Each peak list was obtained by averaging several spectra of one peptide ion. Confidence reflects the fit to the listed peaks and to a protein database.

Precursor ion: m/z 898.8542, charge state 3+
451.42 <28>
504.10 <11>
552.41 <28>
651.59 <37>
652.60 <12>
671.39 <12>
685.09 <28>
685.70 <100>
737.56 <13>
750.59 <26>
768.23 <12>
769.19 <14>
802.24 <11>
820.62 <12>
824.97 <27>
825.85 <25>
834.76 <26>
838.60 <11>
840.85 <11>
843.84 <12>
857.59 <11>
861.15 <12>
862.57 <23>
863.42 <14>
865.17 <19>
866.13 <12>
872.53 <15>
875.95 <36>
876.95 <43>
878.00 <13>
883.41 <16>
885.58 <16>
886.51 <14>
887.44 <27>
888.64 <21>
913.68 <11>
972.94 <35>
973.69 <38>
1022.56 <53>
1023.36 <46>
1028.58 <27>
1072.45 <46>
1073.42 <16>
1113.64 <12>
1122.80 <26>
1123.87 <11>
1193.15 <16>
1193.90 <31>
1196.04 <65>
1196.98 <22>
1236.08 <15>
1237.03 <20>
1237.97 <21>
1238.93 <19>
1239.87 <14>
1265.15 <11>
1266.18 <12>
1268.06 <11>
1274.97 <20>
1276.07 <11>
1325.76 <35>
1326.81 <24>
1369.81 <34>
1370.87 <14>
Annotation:
| m/z | ion |
|---|---|
| 451.42 | y1 +K[iTRAQ8plex] |
| 552.41 | y2 +T |
| 651.59 | y3 +V |
| 750.59 | y4 +V |
| 913.68 | y5 +Y |
| 1028.58 | y6 +D |
| 1325.76 | y9 +PSI |
| 737.56 | b1 +[iTRAQ8plex]-K[iTRAQ8plex] |
| 838.60 | b2 +T |
| 504.10 | b4++ +PA |
| 1369.81 | b7 +SFE |
| 685.70 | b7++ |
| 972.94 | b12++ |
| 1022.56 | b13++ +V |
| 1072.45 | b14++ +V |
| 1122.80 | b15++ +T |
| 820.62 | b2-H2O |
| 824.97 | b10-H2O++ |
| 1113.64 | b15-H2O++ |
| 652.60 | y3 iso1 |
| 1326.81 | y9 iso1 |
| 1370.87 | b7 iso1 |
Peptide: [iTRAQ8plex]-K[iTRAQ8plex]TPASFEPSIDYVVTK[iTRAQ8plex], 0.99
Molecular formula: C103[13C]21H200N27[15N]3O35
Share of listed intensity explained: 42%

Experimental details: The biological material was derived from Arabidopsis thaliana. Fragmented by CID. Fragment masses are of low resolution, good to about 0.5 m/z.